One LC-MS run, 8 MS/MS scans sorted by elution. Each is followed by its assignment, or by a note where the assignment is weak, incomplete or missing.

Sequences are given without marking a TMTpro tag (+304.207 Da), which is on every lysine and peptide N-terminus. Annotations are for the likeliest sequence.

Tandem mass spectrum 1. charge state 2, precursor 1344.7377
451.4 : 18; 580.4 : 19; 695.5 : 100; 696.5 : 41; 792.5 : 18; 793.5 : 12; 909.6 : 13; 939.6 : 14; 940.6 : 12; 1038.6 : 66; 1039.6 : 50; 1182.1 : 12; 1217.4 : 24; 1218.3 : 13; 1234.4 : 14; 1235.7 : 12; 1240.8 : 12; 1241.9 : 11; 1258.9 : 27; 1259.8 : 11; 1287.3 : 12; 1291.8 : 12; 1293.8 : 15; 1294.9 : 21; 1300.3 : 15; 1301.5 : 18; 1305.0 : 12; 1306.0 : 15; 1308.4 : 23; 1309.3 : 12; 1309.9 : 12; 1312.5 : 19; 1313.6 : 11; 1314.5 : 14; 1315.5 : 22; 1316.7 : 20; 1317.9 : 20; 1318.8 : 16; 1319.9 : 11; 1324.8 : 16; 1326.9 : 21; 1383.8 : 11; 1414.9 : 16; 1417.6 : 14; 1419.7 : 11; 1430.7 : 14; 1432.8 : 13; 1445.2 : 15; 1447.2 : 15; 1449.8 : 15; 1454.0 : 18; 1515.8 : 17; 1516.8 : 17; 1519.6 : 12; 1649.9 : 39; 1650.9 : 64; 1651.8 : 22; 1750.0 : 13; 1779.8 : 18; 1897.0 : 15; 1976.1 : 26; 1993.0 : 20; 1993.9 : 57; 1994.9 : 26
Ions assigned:
  451.4 y1 +K
  695.5 y3 +PF
  909.6 y5 +TI
  1649.9 y12
  580.4 b2 +QF
  792.5 b4 +PD
  939.6 b5 +F
  1038.6 b6 +V
  1993.0 b15
  1976.1 b15-NH3
  696.5 y3 isotope
  793.5 b4 isotope
  1039.6 b6 isotope
Potential peptides:
1. QFPDFVPVDVNTDTIPFK via the M+1 peak [0.35]
2. Q(deam)FPDFVPVDVNTDTIPFK [0.30]
3. QFPDFVPVDVN(deam)TDTIPFK [0.15]
4. other [0.20]
A deamidated peptide is hard to tell from a heavier isotope of the unmodified one.
Neutral mass: 2687.461 Da (M+1 peak)

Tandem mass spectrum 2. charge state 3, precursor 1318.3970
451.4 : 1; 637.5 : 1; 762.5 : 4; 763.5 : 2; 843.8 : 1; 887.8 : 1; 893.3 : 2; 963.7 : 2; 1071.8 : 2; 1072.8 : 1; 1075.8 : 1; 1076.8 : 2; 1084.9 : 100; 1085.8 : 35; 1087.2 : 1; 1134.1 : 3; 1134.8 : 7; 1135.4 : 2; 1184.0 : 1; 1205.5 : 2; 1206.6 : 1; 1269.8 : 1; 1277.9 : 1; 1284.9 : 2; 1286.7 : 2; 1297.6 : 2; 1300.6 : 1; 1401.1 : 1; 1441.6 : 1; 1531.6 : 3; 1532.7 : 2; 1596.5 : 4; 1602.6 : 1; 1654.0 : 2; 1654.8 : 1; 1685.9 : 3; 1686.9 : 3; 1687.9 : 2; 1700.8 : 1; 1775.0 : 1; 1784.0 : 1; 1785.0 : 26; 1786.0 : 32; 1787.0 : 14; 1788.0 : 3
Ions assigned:
  1084.9 y18++
  1134.8 y19++ +V
  1596.5 y28++
  762.5 b4
  1685.9 b13
  1785.0 b14 +V
  763.5 b4 isotope
  1686.9 b13 isotope
  1786.0 b14 isotope
Potential peptides:
1. MNIVPIVNTNDAVVPPAEPN(deam)SDLQGVNVISVK [0.50]
2. MNIVPIVNTNDAVVPPAEPNSDLQ(deam)GVNVISVK [0.25]
3. other [0.25]
Localization is not certain.
Neutral mass: 3952.169 Da

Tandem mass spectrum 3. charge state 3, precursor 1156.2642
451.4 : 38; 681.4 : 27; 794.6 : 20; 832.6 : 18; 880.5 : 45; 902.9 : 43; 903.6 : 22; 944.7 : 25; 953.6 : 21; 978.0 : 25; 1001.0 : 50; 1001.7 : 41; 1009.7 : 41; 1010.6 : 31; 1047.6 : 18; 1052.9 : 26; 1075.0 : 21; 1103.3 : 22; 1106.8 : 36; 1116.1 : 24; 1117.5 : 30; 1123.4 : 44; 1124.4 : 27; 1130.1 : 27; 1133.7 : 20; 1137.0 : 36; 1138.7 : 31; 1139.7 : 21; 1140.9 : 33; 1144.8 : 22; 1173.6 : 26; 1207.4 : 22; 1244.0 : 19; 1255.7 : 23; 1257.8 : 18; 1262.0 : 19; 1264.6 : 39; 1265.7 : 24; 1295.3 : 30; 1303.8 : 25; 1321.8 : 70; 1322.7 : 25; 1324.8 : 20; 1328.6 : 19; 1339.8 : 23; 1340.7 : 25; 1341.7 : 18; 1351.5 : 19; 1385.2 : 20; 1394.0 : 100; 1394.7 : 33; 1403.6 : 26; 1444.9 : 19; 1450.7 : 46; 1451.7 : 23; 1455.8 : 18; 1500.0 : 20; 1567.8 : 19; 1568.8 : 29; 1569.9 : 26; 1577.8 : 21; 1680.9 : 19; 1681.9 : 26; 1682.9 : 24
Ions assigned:
  451.4 y1 +K
  681.4 y3 +TE
  794.6 y4 +L
  1009.7 y6 +SQ
  1255.7 y8 +VF
  832.6 b5
  1340.7 b9
  1455.8 b10 +D
  1568.8 b11 +L
  1681.9 b12 +L
  1106.8 b18++
  1394.0 b23++
  1138.7 y7-H2O
  1010.6 y6 isotope
  1139.7 y7-H2O isotope
  1341.7 b9 isotope
  1569.9 b11 isotope
  1682.9 b12 isotope
Potential peptides:
1. TVLN(deam)VTDEYDLLDDGGDAVFSQLTEK [0.65]
2. TVLNVTDEYDLLDDGGDAVFSQLTEK via the M+1 peak [0.10]
3. other [0.25]
A deamidated peptide is hard to tell from a heavier isotope of the unmodified one.
Neutral mass: 3465.771 Da

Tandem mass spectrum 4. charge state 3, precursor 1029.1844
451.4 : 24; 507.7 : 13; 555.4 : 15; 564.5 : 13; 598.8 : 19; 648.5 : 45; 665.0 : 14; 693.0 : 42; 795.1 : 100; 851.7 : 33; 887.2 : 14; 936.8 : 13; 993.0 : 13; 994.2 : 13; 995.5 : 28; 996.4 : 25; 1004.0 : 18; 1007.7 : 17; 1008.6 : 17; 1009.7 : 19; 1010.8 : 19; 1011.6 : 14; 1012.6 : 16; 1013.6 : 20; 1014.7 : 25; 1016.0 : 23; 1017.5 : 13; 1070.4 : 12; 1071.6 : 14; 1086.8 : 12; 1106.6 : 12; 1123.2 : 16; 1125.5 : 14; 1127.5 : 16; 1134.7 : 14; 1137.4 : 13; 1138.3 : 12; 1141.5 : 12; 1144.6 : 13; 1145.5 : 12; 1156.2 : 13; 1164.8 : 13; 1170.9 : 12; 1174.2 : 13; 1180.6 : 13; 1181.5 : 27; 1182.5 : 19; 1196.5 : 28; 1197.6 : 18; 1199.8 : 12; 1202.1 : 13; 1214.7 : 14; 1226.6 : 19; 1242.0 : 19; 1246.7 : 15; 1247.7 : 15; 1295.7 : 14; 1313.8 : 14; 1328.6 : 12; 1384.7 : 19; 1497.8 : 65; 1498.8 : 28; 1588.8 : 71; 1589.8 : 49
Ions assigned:
  451.4 y1 +K
  995.5 y5
  1181.5 y6 +W
  1328.6 y7 +F
  665.0 y7++
  1588.8 y9 +PY
  795.1 y9++
  851.7 y10++ +L
  887.2 y11++ +A
  936.8 y12++ +V
  1144.6 y16++
  555.4 b2 +YS
  1127.5 b7
  1214.7 b8 +S
  1313.8 b9 +V
  1384.7 b10 +A
  693.0 b10++
  1497.8 b11 +L
  1196.5 b8-H2O
  1295.7 b9-H2O
  1182.5 y6 isotope
  1197.6 b8-H2O isotope
  1498.8 b11 isotope
  1589.8 y9 isotope
Potential peptides:
1. YSNEDTLSVALPYFWEH(ox)FDK [0.65]
2. other [0.35]
Neutral mass: 3084.531 Da

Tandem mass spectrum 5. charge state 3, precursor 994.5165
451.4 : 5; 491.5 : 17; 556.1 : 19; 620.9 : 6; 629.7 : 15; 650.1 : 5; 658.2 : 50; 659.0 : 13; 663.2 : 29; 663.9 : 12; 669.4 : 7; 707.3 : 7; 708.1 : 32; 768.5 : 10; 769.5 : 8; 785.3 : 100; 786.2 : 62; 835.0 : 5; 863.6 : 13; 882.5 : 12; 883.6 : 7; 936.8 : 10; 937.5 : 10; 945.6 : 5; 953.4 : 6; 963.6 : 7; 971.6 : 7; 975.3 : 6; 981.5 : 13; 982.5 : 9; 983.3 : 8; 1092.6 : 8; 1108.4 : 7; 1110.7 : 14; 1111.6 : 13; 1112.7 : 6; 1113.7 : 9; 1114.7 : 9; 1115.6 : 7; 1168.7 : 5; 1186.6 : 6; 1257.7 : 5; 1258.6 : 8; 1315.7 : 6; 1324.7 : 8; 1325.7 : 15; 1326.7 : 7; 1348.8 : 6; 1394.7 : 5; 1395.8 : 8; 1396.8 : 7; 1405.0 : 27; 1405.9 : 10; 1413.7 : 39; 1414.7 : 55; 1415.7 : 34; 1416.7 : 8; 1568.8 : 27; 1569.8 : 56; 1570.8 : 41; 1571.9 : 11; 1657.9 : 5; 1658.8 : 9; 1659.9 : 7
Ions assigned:
  945.6 y8
  1113.7 y10 +PA
  1324.7 y12 +PN
  663.2 y12++
  1568.8 y14 +PF
  785.3 y14++
  936.8 y17++ +FGV
  669.4 b3 +SNY
  768.5 b4 +V
  882.5 b5 +N
  981.5 b6 +V
  491.5 b6++
  1110.7 b7 +E
  556.1 b7++
  1257.7 b8 +F
  1413.7 b10 +GV
  1657.9 b12 +PF
  963.6 b6-H2O
  1092.6 b7-H2O
  1395.8 b10-H2O
  883.6 b5 isotope
  982.5 b6 isotope
Potential peptides:
1. SNYVNVEFGVPFPNPANDLSDLLR [0.90]
Species: Homo sapiens | Neutral mass: 2980.528 Da | Termini: one end was not made by the enzyme

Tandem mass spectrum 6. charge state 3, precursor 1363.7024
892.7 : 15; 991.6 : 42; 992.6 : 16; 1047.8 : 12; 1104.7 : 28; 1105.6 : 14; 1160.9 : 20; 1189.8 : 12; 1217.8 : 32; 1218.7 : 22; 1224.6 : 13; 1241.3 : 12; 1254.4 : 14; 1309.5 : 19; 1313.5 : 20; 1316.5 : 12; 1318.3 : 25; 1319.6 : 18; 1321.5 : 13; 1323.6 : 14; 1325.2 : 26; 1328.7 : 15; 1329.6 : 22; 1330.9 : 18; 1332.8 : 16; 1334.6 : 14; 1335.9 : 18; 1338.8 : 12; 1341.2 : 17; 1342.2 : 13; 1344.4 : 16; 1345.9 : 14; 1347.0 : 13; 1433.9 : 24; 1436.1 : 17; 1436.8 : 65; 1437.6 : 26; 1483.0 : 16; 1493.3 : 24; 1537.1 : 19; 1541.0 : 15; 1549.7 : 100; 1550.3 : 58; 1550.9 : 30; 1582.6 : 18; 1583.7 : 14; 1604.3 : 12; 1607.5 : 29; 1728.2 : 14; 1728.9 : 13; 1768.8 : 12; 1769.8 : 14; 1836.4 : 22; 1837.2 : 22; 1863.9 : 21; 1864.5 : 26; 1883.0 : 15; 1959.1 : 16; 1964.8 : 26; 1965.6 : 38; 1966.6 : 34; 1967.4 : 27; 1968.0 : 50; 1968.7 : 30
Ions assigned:
  1768.8 y15
  1436.8 y25++
  1493.3 y26++ +L
  1549.7 y27++ +L
  1607.5 y28++ +D
  1836.4 y32++
  991.6 b6
  1217.8 b8 +LL
  892.7 b13++
  1883.0 b14 +V
  1254.4 b20++
  1433.9 b23++ +TEE
  1604.3 b26++ +VEL
  1334.6 y11-H2O
  1104.7 b7 or b17++
  1189.8 b19++ or a8
  1863.9 b30++ or y16-H2O
  992.6 b6 isotope
  1218.7 b8 isotope
  1769.8 y15 isotope
Potential peptides:
1. LSELEDLLPSRPEVPN(deam)IIGETEEVELQEFDSTR [0.75]
2. LSELEDLLPSRPEVPNIIGETEEVELQ(deam)EFDSTR [0.05]
3. other [0.20]
Localization is not certain.
Neutral mass: 4088.085 Da

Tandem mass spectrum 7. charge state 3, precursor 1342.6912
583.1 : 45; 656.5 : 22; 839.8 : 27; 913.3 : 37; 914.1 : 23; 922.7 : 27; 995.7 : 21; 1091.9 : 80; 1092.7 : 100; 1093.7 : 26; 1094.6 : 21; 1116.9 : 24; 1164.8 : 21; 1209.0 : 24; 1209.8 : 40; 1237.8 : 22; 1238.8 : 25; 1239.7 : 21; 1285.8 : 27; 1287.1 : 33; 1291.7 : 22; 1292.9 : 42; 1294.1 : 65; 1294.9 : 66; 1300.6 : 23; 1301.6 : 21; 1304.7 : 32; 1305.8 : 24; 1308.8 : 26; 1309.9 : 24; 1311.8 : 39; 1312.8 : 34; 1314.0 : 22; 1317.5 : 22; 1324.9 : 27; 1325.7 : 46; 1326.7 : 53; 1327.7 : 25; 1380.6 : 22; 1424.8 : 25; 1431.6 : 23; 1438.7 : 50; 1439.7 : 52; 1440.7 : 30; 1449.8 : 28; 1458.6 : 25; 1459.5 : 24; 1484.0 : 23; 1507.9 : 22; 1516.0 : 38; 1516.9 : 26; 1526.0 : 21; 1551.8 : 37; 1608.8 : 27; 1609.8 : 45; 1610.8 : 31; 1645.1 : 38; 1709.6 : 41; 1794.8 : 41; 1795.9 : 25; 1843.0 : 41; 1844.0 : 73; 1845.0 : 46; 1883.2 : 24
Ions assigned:
  1325.7 y11
  1438.7 y12 +L
  1551.8 y13 +I
  1608.8 y14 +G
  1091.9 y19++
  1300.6 y23++
  1516.0 y27++
  1164.8 b9
  583.1 b9++
  1311.8 b10 +F
  656.5 b10++
  1424.8 b11 +L
  1526.0 b12 +T
  1843.0 b15 +STE
  1209.0 b20++
  1294.1 b22++ +GI
  1291.7 y23-H2O++
  1507.9 b12-H2O
  1312.8 b10 isotope
  1439.7 y12 isotope
Potential peptides:
1. GHPLGDIVAFLTSTEPQYGQGILSQDAWESLFSR via the M+2 peak [0.50]
2. GHPLGDIVAFLTSTEPQYGQ(deam)GILSQDAWESLFSR via the M+1 peak [0.30]
3. GHPLGDIVAFLTSTEPQ(deam)YGQGILSQDAWESLFSR via the M+1 peak [0.05]
4. other [0.15]
A deamidated peptide is hard to tell from a heavier isotope of the unmodified one.
Species: Homo sapiens | Neutral mass: 4025.052 Da (M+2 peak)

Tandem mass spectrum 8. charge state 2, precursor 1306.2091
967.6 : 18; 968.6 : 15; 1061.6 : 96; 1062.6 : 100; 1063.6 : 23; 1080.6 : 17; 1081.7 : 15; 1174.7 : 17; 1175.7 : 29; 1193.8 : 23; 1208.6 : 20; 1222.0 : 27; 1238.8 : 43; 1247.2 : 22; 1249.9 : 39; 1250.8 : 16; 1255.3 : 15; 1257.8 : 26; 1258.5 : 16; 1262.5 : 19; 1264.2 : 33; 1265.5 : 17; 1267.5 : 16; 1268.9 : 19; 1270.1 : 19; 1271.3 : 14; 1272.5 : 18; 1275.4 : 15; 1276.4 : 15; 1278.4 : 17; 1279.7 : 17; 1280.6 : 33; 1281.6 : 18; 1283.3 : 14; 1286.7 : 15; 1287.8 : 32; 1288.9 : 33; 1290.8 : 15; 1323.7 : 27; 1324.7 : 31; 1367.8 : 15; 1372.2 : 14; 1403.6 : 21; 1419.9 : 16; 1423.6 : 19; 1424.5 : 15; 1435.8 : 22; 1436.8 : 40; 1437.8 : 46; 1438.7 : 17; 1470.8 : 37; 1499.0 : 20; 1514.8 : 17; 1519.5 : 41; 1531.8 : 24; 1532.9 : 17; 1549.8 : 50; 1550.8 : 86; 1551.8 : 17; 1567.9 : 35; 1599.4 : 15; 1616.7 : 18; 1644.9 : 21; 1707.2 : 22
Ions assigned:
  1062.6 y9
  1175.7 y10 +I
  1288.9 y11 +I
  1403.6 y12 +D
  1531.8 y13 +Q
  1644.9 y14 +L
  967.6 b5
  1080.6 b6 +L
  1208.6 b7 +Q
  1323.7 b8 +D
  1436.8 b9 +I
  1549.8 b10 +I
  1514.8 y13-NH3
  968.6 b5 isotope
  1063.6 y9 isotope
  1532.9 y13 isotope
Potential peptides:
1. SIFWELQDIIPFGN(deam)NPIFR [0.50]
2. SIFWELQDIIPFGNN(deam)PIFR [0.15]
3. SIFWELQDIIPFGNNPIFR via the M+1 peak [0.15]
4. other [0.20]
A deamidated peptide is hard to tell from a heavier isotope of the unmodified one.
Neutral mass: 2610.404 Da

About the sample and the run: The sample comes from Homo sapiens. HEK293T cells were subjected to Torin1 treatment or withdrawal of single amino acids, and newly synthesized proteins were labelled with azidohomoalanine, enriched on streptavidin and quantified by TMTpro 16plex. Experimental condition: strain: HEK293T; material: cultured cells; extract: AHA-labelled newly synthesized proteins, streptavidin enrichment. Proteins were subjected to digestion with trypsin. The spectra come from Orbitrap Fusion Lumos, and fragmentation was by CID. Fragment m/z values are accurate only to about 0.5.